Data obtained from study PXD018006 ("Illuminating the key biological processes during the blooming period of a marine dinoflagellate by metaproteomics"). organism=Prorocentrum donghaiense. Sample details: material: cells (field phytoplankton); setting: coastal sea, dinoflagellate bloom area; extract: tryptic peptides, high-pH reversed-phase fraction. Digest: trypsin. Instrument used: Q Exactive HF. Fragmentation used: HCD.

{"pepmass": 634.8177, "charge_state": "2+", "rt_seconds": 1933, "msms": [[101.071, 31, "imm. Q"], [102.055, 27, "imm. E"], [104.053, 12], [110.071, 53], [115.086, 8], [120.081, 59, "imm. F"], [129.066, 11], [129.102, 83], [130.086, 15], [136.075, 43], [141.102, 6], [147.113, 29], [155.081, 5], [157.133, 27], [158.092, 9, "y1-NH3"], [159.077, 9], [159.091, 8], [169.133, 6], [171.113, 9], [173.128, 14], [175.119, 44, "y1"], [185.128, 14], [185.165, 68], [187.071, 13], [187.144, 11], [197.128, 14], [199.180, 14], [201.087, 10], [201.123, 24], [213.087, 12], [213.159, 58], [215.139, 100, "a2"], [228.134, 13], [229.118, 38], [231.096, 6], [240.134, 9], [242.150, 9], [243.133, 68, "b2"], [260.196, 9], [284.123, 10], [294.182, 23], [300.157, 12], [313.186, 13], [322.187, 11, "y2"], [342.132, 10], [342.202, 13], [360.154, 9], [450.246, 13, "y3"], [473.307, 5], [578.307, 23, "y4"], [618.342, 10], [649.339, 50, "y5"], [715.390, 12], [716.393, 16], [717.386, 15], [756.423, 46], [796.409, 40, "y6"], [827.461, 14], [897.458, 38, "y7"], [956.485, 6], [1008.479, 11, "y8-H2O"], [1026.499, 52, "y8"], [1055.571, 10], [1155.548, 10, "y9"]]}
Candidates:
1. LEETFAQQFR: 0.99
Formula: C57H85N15O18; Precursor mass error: +0.9 ppm; Cleavages seen: 9 of 9; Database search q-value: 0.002; Protein: RAP domain-containing protein (PCOR1329_LOCUS49663, A0ABN9UP32); Location: 146-155